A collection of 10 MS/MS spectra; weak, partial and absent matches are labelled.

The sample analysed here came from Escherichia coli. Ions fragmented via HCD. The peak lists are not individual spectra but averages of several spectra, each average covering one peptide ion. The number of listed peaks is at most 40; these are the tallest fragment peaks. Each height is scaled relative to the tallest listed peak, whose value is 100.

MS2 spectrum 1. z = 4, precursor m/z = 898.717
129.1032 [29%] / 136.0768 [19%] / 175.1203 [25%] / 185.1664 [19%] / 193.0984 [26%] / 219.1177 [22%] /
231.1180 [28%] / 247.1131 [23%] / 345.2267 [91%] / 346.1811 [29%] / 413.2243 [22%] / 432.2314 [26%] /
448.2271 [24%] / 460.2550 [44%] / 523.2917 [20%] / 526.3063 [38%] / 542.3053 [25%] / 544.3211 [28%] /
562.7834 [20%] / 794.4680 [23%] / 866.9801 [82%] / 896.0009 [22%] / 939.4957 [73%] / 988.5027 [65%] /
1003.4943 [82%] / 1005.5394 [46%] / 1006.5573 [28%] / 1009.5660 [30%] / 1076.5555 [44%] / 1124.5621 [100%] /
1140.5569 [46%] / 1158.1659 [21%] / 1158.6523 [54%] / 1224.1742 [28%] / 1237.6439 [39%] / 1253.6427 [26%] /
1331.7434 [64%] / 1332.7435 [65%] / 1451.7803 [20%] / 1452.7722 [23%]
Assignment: GYSSLLQGPNQMGGAIN(deam)ITTQKPTKPLEASLGYR
P(correct): 0.60
Not ruled out: none in contention
Identified fragments:
  175.1203 y1
  1005.5394 y9
  1331.7434 y12
  794.4680 y14^2+
  1009.5660 y18^2+
  1158.6523 y22^2+
  1224.1742 y23^2+
  988.5027 y9-NH3
  193.0984 a2
  136.0768 imm(Y)
  1006.5573 y9 isotope
  1332.7435 y12 isotope

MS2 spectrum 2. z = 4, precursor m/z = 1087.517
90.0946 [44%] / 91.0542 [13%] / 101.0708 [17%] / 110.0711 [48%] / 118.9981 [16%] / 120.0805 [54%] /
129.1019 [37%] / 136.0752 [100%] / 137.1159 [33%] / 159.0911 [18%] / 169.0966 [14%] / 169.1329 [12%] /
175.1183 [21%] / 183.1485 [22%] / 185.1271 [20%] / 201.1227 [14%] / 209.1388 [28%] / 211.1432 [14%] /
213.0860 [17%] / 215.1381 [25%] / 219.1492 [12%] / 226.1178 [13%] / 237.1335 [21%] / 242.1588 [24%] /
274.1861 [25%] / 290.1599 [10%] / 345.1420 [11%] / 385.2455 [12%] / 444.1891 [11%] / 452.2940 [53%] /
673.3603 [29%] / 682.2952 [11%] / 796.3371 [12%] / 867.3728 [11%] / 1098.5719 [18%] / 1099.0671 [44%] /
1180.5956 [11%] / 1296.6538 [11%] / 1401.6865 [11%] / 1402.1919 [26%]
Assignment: HVANMENANSTEFVPDCKYPVVALITEWRDEN(deam)GNVEVR
P(correct): 0.90
Not ruled out: none in contention
Protein match: CTP synthase (pyrG, P0A7E5)
Location: 392-429
Order taken from the database: H1-V2, A3-E6, N9-V14, P15-K18, P20-N32, G33-E36
Identified fragments:
  175.1183 y1
  274.1861 y2
  673.3603 y6
  1099.0671 y19^2+
  1180.5956 y20^2+
  1402.1919 y24^2+
  237.1335 b2
  682.2952 b6
  796.3371 b7
  867.3728 b8
  290.1599 b3-H2O
  209.1388 a2
  185.1271 internal AL
  213.0860 internal PD
  215.1381 internal IT
  444.1891 internal PDCK
  110.0711 imm(H)
  120.0805 imm(F)
  136.0752 imm(Y)
  159.0911 imm(W)

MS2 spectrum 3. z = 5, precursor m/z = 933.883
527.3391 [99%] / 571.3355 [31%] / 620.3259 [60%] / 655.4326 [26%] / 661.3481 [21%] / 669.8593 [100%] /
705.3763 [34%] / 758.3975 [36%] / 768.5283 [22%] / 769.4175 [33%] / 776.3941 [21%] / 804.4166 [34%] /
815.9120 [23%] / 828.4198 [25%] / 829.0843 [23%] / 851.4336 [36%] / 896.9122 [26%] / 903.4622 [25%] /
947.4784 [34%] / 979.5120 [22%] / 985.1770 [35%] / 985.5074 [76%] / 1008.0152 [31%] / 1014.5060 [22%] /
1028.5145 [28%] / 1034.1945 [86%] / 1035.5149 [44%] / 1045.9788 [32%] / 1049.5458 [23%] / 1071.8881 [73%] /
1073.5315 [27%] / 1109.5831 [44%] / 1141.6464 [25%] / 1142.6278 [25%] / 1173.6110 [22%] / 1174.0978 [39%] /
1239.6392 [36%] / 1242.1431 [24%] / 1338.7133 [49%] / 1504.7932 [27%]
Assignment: GVLNDLAKQEGN(deam)VILFIDELHTMVGAGKADGAMDAGNMLKPALAR
P(correct): 0.45
Not ruled out: GVLN(deam)DLAKQEGNVILFIDELHTMVGAGKADGAMDAGNMLKPALAR, probability 0.40
The doubt is over which residue is modified.
Protein match: Chaperone protein ClpB (clpB, P63284)
Location: 261-305
Identified fragments (best match):
  527.3391 y5
  655.4326 y6
  768.5283 y7
  1141.6464 y11
  571.3355 y11^2+
  758.3975 y15^2+
  815.9120 y16^2+
  851.4336 y17^2+
  979.5120 y20^2+
  1008.0152 y21^2+
  705.3763 y22^3+
  1173.6110 y24^2+
  1242.1431 y25^2+
  828.4198 y25^3+
  947.4784 y28^3+
  985.1770 y29^3+
  1034.1945 y30^3+
  1071.8881 y31^3+
  1109.5831 y32^3+
  1142.6278 y33^3+
  903.4622 b25^3+
  1239.6392 y12-NH3
  620.3259 y12-NH3^2+
  661.3481 b13-H2O^2+
  985.5074 y29^3+ isotope
  1174.0978 y24^2+ isotope

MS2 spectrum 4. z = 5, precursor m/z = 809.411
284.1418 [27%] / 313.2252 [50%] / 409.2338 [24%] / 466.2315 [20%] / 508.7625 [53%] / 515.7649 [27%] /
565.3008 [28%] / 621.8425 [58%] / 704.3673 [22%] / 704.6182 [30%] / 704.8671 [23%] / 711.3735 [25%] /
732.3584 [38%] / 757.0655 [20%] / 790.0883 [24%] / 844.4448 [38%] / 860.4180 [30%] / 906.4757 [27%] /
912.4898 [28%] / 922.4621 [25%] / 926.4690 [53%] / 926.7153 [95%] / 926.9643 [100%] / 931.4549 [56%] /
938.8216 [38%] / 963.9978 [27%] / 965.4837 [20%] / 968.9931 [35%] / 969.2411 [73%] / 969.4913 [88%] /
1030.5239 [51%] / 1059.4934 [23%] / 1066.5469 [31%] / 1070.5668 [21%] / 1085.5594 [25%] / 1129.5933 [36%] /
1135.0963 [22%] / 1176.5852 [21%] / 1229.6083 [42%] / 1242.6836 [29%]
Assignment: GLGIGGTKEGTEEPWYVVDKDVENNILVVAQGHEHPR
P(correct): 0.90
Not ruled out: none in contention
Protein match: tRNA-specific 2-thiouridylase MnmA (mnmA, P25745)
Location: 245-281
Order taken from the database: G1-E13, P14-W15, D19-K20, D21-I26, G32-E34, H35-R37
Identified fragments:
  409.2338 y3
  732.3584 y6
  860.4180 y7
  931.4549 y8
  466.2315 y8^2+
  1030.5239 y9
  515.7649 y9^2+
  1129.5933 y10
  565.3008 y10^2+
  1242.6836 y11
  621.8425 y11^2+
  963.9978 y17^2+
  1085.5594 y19^2+
  1135.0963 y20^2+
  757.0655 y20^3+
  790.0883 y21^3+
  844.4448 y22^3+
  938.8216 y24^3+
  1229.6083 b13
  284.1418 internal PW

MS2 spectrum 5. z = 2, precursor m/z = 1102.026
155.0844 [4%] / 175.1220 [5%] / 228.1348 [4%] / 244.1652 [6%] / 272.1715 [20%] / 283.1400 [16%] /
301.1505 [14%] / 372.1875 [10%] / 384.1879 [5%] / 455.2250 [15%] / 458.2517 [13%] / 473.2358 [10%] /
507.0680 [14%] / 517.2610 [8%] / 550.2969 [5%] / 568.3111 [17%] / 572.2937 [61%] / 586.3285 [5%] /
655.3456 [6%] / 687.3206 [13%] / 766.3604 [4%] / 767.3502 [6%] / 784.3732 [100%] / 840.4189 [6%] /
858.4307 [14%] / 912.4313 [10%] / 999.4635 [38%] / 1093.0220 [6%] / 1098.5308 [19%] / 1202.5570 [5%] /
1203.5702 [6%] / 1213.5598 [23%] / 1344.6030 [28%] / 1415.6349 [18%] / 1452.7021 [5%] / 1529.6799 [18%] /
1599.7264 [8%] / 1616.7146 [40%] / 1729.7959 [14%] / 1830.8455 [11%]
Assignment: GSMASVAFHLN(deam)TQLNNGESPK
P(correct): 0.50
Not ruled out: GSMASVAFHLNTQLNN(deam)GESPK, probability 0.35
The doubt is over which residue is modified.
Protein match: ADP-L-glycero-D-manno-heptose-6-epimerase (hldD, P67910)
Location: 179-199
Identified fragments (best match):
  244.1652 y2
  517.2610 y5
  858.4307 y8
  1202.5570 y11
  1452.7021 y13
  840.4189 y8-H2O
  1093.0220 precursor-H2O^2+
  1203.5702 y11 isotope

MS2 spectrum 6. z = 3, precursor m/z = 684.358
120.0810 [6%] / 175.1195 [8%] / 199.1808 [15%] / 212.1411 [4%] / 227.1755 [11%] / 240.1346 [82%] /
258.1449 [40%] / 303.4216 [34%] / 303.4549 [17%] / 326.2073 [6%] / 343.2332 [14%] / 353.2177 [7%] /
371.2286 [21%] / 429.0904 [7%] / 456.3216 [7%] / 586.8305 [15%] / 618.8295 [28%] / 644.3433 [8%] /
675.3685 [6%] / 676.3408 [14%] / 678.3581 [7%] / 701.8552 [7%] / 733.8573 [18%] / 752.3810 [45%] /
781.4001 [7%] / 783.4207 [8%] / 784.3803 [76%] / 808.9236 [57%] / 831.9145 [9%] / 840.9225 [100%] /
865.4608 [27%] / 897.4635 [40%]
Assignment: GSLLLTDDAREVFQM(ox)ALR
P(correct): 0.90
Not ruled out: none in contention
Protein match: Spermidine/putrescine-binding periplasmic protein (potD, P0AFK9)
Location: 161-178
Order taken from the database: G1-L3, A9-V12, F13-L17
Identified fragments:
  175.1195 y1
  781.4001 y6
  618.8295 y10^2+
  676.3408 y11^2+
  733.8573 y12^2+
  784.3803 y13^2+
  840.9225 y14^2+
  897.4635 y15^2+
  258.1449 b3
  371.2286 b4
  586.8305 y10-CH4SO^2+
  644.3433 y11-CH4SO^2+
  701.8552 y12-CH4SO^2+
  752.3810 y13-CH4SO^2+
  808.9236 y14-CH4SO^2+
  831.9145 y14-H2O^2+
  865.4608 y15-CH4SO^2+
  240.1346 b3-H2O
  353.2177 b4-H2O
  343.2332 a4
  678.3581 precursor-H2O^3+
  199.1808 internal LL-CO
  227.1755 internal LL
  120.0810 imm(F)

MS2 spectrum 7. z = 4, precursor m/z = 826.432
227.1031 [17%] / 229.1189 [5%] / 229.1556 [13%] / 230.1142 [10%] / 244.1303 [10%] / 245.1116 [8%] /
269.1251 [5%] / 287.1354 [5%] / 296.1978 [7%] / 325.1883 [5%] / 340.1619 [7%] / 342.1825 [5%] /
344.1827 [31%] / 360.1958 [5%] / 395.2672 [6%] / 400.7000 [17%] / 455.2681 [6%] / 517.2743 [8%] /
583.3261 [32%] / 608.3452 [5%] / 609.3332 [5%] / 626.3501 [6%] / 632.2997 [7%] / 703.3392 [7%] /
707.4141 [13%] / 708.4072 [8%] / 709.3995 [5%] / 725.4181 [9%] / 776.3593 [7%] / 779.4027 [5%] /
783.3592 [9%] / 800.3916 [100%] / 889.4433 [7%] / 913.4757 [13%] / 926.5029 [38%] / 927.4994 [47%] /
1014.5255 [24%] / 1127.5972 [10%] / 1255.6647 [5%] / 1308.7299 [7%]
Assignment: GQTAYSSVILGNVGNQLLTMQITLPADNQQK
P(correct): 0.90
Not ruled out: none in contention
Order taken from the database: G1-T3, A4-M20, Q21-I22, N28-K31
Identified fragments:
  517.2743 y4
  632.2997 y5
  703.3392 y6
  800.3916 y7
  400.7000 y7^2+
  913.4757 y8
  1014.5255 y9
  1255.6647 y11
  287.1354 b3
  783.3592 y7-NH3
  269.1251 b3-H2O
  340.1619 b4-H2O
  776.3593 b8-H2O
  889.4433 b9-H2O
  230.1142 internal QT

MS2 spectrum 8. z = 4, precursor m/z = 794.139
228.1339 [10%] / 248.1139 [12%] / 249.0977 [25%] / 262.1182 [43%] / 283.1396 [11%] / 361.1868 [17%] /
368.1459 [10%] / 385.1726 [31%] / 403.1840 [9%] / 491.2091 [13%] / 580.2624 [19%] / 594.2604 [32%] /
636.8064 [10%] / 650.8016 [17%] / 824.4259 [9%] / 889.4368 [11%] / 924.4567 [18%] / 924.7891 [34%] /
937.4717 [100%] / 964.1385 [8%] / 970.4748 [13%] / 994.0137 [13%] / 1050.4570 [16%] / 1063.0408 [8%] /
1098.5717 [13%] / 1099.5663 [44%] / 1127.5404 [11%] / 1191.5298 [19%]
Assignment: HQHPGMSFGAHLPENITAEFVRDEVAAGR
P(correct): 0.60
Not ruled out: none in contention
Identified fragments:
  824.4259 y15^2+
  937.4717 y17^2+
  994.0137 y18^2+
  924.4567 y26^3+
  403.1840 b3
  1050.4570 b10
  594.2604 b11^2+
  650.8016 b12^2+
  248.1139 b2-H2O
  249.0977 b2-NH3
  385.1726 b3-H2O
  228.1339 internal NI
  924.7891 y26^3+ isotope

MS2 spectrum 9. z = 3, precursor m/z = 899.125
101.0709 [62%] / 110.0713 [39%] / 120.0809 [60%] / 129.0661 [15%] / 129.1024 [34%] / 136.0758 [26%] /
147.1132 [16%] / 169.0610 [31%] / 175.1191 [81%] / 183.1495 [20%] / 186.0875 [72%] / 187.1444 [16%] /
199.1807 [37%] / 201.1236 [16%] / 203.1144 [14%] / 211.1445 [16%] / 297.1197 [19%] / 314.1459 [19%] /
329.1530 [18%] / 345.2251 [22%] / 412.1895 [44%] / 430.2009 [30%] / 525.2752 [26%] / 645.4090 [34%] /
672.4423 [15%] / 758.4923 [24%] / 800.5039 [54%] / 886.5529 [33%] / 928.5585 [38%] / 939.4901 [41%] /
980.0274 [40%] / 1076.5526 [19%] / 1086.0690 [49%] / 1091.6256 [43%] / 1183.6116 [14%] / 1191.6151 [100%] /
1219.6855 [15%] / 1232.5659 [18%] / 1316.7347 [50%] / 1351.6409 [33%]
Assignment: GQQPNPDFVLNFPQYQGASILLAR with a sodium ion in place of a proton (+21.982 Da); the site is not settled
P(correct): 0.90
Not ruled out: none in contention
Protein match: 3-isopropylmalate dehydratase small subunit (leuD, P30126)
Location: 54-77
Identified fragments:
  175.1191 y1
  672.4423 y6
  800.5039 y8
  928.5585 y9
  1091.6256 y10
  1219.6855 y11
  1316.7347 y12
  1086.0690 y19^2+
  1191.6151 y21^2+
  186.0875 b2
  314.1459 b3
  1232.5659 b11
  169.0610 b2-NH3
  297.1197 b3-NH3
  129.0661 internal GA
  201.1236 internal SI
  101.0709 imm(Q)
  120.0809 imm(F)
  136.0758 imm(Y)

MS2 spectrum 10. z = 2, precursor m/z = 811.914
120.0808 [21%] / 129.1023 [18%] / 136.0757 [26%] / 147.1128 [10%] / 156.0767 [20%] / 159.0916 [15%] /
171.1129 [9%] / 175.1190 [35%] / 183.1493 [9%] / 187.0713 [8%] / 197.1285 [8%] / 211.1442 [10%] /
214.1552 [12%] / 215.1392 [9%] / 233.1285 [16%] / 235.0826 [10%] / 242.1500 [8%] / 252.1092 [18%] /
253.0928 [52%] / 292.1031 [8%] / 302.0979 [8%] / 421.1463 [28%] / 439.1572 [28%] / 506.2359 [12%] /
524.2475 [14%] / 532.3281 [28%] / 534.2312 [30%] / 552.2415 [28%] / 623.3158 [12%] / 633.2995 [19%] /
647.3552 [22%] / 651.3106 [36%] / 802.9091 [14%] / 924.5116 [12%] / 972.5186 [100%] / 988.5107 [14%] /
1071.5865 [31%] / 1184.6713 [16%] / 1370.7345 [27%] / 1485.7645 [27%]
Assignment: HN(deam)GEIVPLDDIMLR
P(correct): 0.99
Not ruled out: none in contention
Protein match: Magnesium-transporting ATPase, P-type 1 (mgtA, P0ABB8)
Location: 483-496
Order taken from the database: G3-E4, P7-D9, I11-L13
Identified fragments:
  175.1190 y1
  532.3281 y4
  647.3552 y5
  972.5186 y8
  1071.5865 y9
  1184.6713 y10
  1370.7345 y12
  1485.7645 y13
  253.0928 b2
  439.1572 b4
  552.2415 b5
  651.3106 b6
  235.0826 b2-H2O
  292.1031 b3-H2O
  421.1463 b4-H2O
  534.2312 b5-H2O
  633.2995 b6-H2O
  524.2475 a5
  623.3158 a6
  802.9091 precursor-H2O^2+
  183.1493 internal PL-CO
  187.0713 internal GE
  197.1285 internal VP
  211.1442 internal PL
  302.0979 internal N(deam)GE